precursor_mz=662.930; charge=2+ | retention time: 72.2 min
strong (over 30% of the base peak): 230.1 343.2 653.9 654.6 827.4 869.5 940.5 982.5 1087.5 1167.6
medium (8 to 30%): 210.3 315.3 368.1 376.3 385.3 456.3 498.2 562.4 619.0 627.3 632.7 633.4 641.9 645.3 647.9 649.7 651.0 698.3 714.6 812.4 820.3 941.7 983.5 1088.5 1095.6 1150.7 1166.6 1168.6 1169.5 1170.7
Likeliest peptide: [TMT6plex]-LLGNSLLPIR, 99%
Mods: a TMT 6/10/11-plex tag on the N-terminus
Share of listed intensity explained: 57%
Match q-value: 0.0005
Taxon: Homo sapiens
Residues whose order the peaks leave open: P8-I9
Fragment ions: 385.3 is y3+, 498.2 is y4+, 698.3 is y6+, 812.4 is y7+, 869.5 is y8+, 982.5 is y9+, 343.2 is b1+, 456.3 is b2+, 627.3 is b4+, 714.6 is b5+, 827.4 is b6+, 940.5 is b7+, 1150.7 is b9+, 368.1 is y3-NH3+, 315.3 is a1+, 653.9 is prec-H2O++, 941.7 is b7+ isotope, 983.5 is y9+ isotope

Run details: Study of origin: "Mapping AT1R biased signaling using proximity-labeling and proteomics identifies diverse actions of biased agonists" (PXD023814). The sample under study is from Homo sapiens. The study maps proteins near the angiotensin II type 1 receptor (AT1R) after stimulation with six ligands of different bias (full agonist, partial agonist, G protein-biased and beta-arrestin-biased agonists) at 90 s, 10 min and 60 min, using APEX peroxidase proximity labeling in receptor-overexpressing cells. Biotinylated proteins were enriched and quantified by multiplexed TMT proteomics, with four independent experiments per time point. Experimental condition: material: cells (streptavidin-enriched proximity-labeled proteins); genotype: doxycycline-inducible AT1R-APEX overexpression; extract: biotin-streptavidin enrichment; method: TMT multiplexed labeling, Orbitrap. Peptides were produced with trypsin as the protease. Fragmentation type: CID. MS2 resolution: low (0.5 m/z tolerance).